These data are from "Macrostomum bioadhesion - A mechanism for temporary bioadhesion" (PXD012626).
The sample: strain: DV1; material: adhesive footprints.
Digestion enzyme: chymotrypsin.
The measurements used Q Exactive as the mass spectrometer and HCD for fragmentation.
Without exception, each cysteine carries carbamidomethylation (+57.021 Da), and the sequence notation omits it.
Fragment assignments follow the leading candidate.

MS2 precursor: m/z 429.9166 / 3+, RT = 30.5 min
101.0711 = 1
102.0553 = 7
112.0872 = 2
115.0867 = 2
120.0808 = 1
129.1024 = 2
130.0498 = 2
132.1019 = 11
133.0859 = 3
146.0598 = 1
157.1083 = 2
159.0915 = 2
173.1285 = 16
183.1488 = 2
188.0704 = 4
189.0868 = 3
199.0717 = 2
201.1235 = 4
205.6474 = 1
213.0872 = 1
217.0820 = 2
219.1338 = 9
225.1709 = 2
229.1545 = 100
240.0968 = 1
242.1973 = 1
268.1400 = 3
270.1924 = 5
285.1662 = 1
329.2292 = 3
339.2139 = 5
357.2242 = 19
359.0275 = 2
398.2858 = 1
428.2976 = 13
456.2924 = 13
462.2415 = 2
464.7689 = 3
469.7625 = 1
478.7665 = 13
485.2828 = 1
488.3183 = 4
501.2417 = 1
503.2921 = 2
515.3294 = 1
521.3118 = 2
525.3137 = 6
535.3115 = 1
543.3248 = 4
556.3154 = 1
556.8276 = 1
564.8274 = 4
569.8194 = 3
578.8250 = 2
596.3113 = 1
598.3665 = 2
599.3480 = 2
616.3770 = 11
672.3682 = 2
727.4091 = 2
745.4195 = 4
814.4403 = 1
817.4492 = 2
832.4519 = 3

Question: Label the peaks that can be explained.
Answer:
132.1019,y1
219.1338,y2
488.3183,y4
616.3770,y5
745.4195,y6
832.4519,y7
270.1924,b2
357.2242,b3
456.2924,b4
543.3248,b5
672.3682,b6
478.7665,b8++
535.3115,b9++
578.8250,b10++
201.1235,y2-H2O
598.3665,y5-H2O
599.3480,y5-NH3
727.4091,y6-H2O
814.4403,y7-H2O
339.2139,b3-H2O
525.3137,b5-H2O
469.7625,b8-H2O++
569.8194,b10-H2O++
242.1973,a2
329.2292,a3
428.2976,a4
515.3294,a5
485.2828,internal QRIS
501.2417,internal SEQR
101.0711,Imm-Q
102.0553,Imm-E
112.0872,Imm-R-NH3

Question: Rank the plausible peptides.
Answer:
* RLSVSEQRISL (0.99)